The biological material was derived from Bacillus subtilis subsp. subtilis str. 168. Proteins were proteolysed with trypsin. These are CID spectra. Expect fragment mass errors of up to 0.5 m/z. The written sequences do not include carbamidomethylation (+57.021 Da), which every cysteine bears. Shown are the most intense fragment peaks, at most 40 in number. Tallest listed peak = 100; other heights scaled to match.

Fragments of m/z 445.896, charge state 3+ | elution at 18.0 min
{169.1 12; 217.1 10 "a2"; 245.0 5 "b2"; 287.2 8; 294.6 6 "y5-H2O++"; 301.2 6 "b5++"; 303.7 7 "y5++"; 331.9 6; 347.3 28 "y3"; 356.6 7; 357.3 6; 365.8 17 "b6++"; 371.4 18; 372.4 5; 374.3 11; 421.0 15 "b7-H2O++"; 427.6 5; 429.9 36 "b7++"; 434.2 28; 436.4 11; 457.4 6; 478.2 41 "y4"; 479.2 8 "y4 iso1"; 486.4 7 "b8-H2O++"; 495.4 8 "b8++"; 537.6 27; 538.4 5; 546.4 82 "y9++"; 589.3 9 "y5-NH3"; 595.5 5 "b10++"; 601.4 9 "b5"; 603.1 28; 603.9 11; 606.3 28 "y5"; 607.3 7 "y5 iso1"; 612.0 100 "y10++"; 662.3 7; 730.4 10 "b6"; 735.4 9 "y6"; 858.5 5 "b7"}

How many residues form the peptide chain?
The peptide has 11 residues.

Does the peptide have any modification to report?
No modification to report.

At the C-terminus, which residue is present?
Lysine (K).

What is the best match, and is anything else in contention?
LMRVTEQMAEK, 0.99